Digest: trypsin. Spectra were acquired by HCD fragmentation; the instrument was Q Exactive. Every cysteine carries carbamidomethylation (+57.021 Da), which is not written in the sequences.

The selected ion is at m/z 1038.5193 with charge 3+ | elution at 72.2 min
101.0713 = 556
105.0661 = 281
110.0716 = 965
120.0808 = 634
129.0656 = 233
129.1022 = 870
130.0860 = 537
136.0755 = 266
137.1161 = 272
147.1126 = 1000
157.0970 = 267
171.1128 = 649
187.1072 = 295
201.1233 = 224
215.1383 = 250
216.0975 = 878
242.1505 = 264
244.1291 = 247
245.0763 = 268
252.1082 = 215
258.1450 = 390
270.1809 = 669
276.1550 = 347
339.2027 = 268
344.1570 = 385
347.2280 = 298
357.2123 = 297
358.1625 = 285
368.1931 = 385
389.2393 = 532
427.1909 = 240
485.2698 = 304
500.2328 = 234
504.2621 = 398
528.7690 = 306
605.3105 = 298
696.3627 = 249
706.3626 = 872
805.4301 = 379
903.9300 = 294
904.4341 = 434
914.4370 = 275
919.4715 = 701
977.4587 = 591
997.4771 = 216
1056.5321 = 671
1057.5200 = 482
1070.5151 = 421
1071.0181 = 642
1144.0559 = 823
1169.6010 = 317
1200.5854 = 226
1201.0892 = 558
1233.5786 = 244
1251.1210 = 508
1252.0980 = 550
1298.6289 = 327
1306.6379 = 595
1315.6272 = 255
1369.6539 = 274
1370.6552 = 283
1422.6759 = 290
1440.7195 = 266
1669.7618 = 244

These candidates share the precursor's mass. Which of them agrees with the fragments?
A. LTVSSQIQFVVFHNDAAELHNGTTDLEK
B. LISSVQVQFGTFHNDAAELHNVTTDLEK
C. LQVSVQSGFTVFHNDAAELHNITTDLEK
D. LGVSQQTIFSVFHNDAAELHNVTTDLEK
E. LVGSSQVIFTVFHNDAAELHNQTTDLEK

Answer: D, LGVSQQTIFSVFHNDAAELHNVTTDLEK. Matched b and y ions: 7 for A, 14 for B, 7 for C, 23 for D and 9 for E.

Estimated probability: 99%
Assigned peaks: 101.0713 = Q immonium, 110.0716 = H immonium, 120.0808 = F immonium, 129.1022 = y1-H2O+, 130.0860 = y1-NH3+, 147.1126 = y1+, 157.0970 = internal-GV, 171.1128 = b2+, 187.1072 = internal-VS, 201.1233 = internal-VT, 215.1383 = internal-TI, 216.0975 = internal-SQ, 244.1291 = internal-GVS, 252.1082 = internal-HN, 258.1450 = y2-H2O+, 270.1809 = b3+, 276.1550 = y2+, 339.2027 = b4-H2O+, 344.1570 = internal-SQQ, 357.2123 = b4+, 358.1625 = internal-DLE, 389.2393 = y3+, 485.2698 = b5+, 504.2621 = y4+, 528.7690 = y9++, 605.3105 = y5+, 696.3627 = b7-H2O+, 706.3626 = y6+, 805.4301 = y7+, 903.9300 = y16++, 904.4341 = y16++ isotope, 919.4715 = y8+, 977.4587 = y17++, 1056.5321 = y9+, 1070.5151 = y19++, 1071.0181 = y19++ isotope, 1144.0559 = y20++, 1169.6010 = y10+, 1200.5854 = y21++, 1201.0892 = y21++ isotope, 1251.1210 = y22++, 1306.6379 = y23-NH3++, 1370.6552 = y24-NH3++, 1422.6759 = y25++, 1440.7195 = y13+